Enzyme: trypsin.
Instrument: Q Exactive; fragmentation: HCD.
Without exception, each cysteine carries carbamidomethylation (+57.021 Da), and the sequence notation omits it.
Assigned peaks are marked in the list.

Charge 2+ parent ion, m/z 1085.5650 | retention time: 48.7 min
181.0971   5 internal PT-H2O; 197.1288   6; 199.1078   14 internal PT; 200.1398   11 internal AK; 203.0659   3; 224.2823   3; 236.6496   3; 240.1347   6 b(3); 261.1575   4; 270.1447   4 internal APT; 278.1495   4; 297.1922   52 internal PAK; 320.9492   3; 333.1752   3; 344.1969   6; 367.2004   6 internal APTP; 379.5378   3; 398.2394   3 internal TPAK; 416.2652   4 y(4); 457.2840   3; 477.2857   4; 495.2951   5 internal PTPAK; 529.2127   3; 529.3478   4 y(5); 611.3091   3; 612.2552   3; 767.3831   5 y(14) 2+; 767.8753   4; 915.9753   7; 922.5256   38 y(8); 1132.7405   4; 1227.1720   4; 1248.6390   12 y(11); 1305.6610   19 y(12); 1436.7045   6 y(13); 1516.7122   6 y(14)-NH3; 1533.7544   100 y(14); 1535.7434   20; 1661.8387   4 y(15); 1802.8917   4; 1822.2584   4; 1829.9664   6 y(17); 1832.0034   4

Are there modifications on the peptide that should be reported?
No modification to report.

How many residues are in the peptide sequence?
Residue count: 21.

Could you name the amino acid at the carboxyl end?
R = arginine.

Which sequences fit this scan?
AAPTPAKPMGPNDYMVIGLAR
Match probability: 99%
Runners-up: none found

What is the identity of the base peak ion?
The peak at m/z 1533.7544 is assigned to y(14), which represents the last 14 residues (PMGPNDYMVIGLAR), charge 1+.

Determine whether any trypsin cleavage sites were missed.
Zero.

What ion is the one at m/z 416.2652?
The ion at m/z 416.2652 is y(4), corresponding to the last 4 residues (GLAR), charge 1+.

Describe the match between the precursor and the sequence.
Calculated m/z: 1085.5610; error: +3.7 ppm.